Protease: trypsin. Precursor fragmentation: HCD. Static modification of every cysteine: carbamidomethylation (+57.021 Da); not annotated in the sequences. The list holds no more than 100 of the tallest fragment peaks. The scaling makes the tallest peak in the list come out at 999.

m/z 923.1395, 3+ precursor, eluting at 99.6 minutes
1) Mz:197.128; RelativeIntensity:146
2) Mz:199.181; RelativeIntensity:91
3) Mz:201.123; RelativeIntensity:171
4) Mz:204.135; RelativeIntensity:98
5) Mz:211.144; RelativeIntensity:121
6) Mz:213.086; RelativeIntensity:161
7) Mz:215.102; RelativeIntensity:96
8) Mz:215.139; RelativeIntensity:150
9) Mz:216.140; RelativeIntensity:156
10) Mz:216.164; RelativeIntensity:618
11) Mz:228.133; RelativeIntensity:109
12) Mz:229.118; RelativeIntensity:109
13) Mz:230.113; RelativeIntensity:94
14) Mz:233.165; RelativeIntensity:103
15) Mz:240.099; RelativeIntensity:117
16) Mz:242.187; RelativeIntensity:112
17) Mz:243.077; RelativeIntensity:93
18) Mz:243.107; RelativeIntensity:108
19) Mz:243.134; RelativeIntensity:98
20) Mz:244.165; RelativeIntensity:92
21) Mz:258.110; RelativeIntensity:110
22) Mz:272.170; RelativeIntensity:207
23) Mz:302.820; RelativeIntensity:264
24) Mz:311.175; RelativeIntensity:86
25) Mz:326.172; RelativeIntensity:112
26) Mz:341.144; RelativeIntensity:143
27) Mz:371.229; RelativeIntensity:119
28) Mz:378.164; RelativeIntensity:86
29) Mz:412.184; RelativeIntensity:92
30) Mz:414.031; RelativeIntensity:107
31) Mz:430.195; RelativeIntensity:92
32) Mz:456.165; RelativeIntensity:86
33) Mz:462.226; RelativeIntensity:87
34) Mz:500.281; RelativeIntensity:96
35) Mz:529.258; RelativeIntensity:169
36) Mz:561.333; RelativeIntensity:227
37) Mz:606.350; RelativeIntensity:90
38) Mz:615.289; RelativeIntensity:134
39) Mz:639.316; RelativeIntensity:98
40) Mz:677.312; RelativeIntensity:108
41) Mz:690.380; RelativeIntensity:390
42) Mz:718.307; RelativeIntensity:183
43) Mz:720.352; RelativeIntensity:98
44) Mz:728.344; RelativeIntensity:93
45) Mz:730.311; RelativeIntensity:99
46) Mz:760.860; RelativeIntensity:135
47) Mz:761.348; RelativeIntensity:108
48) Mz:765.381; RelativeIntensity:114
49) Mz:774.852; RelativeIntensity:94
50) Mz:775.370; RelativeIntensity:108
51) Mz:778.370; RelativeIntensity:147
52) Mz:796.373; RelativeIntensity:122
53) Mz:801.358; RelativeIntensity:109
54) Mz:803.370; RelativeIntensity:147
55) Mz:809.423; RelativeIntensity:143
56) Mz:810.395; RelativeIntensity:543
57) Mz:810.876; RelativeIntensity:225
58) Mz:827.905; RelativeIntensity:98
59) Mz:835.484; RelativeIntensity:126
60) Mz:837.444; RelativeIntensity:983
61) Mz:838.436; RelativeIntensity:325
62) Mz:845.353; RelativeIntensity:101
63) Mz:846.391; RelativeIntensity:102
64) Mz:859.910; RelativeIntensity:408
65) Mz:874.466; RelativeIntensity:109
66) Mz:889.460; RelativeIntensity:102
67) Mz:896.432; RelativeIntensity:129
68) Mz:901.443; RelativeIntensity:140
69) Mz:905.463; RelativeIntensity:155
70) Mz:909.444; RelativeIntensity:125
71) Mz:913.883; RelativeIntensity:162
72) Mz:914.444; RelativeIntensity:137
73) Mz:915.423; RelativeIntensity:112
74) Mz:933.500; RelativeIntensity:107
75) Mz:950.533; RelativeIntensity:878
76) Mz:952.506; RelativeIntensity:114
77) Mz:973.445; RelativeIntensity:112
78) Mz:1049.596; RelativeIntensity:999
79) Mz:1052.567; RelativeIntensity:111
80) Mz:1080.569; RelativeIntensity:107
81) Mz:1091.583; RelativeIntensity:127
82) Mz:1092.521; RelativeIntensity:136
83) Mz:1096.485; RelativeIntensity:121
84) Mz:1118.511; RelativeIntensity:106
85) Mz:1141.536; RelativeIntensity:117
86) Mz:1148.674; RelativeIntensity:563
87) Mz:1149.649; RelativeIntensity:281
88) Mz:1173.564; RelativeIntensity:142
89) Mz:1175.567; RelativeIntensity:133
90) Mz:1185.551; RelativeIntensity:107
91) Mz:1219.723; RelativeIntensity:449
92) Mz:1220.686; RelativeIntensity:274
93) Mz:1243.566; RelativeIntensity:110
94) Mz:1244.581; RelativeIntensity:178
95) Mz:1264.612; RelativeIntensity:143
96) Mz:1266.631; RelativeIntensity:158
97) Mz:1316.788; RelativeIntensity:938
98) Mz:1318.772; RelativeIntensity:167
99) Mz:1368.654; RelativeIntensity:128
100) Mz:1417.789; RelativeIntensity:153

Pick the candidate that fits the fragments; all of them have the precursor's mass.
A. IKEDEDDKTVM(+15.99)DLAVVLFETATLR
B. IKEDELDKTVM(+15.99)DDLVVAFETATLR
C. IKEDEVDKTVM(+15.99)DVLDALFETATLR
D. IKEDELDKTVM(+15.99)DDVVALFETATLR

Which one? A, IKEDEDDKTVM(+15.99)DLAVVLFETATLR.

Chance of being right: 0.99
Peak identities:
* 561.33 = y5
* 690.38 = y6
* 837.44 = y7
* 950.53 = y8
* 1049.60 = y9
* 1148.67 = y10
* 1219.72 = y11
* 242.19 = b2
* 371.23 = b3
* 615.29 = b5
* 730.31 = b6
* 845.35 = b7
* 973.45 = b8
* 1173.56 = b10
* 718.31 = b12++
* 774.85 = b13++
* 859.91 = b15++
* 909.44 = b16++
* 272.17 = y5-H2O++
* 933.50 = y8-NH3
* 889.46 = y16-NH3++
* 801.36 = b14-H2O++
* 378.16 = FET internal